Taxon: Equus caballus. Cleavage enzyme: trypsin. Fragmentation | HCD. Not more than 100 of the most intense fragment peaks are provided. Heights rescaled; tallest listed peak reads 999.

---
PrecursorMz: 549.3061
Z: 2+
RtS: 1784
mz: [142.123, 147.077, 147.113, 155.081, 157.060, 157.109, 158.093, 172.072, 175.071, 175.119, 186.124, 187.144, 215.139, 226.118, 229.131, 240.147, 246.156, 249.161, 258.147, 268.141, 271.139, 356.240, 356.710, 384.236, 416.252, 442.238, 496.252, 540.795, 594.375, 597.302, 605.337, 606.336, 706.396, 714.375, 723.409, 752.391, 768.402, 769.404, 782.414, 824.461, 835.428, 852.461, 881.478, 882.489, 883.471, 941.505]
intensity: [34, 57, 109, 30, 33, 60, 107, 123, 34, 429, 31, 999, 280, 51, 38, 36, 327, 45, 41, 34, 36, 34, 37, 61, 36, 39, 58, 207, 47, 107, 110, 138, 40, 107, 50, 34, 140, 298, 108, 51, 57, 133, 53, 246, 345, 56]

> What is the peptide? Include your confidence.
RQVPIEEAR (99%)

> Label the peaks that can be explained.
157.11 -> y1-H2O | 158.09 -> y1-NH3 | 175.12 -> y1 | 229.13 -> y2-NH3 | 246.16 -> y2 | 268.14 -> b2-NH3 | 356.24 -> a3 | 384.24 -> b3 | 540.80 -> precursor-NH3++ | 594.38 -> b5 | 706.40 -> b6-NH3 | 714.38 -> y6 | 723.41 -> b6 | 824.46 -> a7 | 835.43 -> b7-NH3 | 852.46 -> b7 | 941.51 -> y8

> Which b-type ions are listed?
b3, b5, b6 and b7.

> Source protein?
small monomeric GTPase (RALB, A0A9L0TDR8), residues 195 to 203.

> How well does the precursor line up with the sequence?
That is an error of -1.1 ppm, since the calculated m/z is 549.3067.